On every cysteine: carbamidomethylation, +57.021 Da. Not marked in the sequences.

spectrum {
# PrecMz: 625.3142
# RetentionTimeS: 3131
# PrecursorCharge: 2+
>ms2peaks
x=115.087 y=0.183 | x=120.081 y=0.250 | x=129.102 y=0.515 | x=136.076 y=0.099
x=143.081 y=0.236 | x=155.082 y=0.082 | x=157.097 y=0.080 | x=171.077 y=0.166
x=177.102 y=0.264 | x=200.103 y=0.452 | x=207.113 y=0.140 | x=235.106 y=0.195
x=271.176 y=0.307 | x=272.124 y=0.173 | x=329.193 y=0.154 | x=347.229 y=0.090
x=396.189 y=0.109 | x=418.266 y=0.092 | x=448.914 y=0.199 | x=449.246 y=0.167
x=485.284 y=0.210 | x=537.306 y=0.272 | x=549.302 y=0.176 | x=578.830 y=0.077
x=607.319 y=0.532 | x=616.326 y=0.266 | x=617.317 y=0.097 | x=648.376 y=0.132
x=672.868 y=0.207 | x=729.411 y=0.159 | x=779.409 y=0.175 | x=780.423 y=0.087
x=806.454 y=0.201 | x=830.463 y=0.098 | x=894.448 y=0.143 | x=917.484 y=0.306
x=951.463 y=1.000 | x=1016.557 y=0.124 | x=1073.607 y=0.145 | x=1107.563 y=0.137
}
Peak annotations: 347.23 y3 +TVK | 418.27 y4 +A | 549.30 y5 +M | 648.38 y6 +V | 779.41 y7 +M | 894.45 y8 +D | 951.46 y9 +G | 1107.56 y11 +GV | 143.08 b2 +AA | 200.10 b3 +G | 129.10 y1-H2O | 115.09 a2 | 272.12 int(VGD)
ID: AAGVGDMVMATVK
Posterior probability: 99%
Chemical formula: C52H92N14O17S2
Mass error: -5.4 ppm
Intensity explained: 41%
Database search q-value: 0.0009
Residues the ladder does not order: T11-K13

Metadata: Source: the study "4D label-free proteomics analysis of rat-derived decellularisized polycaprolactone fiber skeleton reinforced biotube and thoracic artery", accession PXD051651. Biological source: Rattus norvegicus. The sample: material: decellularized polycaprolactone fiber reinforced biotube. Peptides were generated by digestion with trypsin. Acquisition: HCD on Orbitrap Fusion.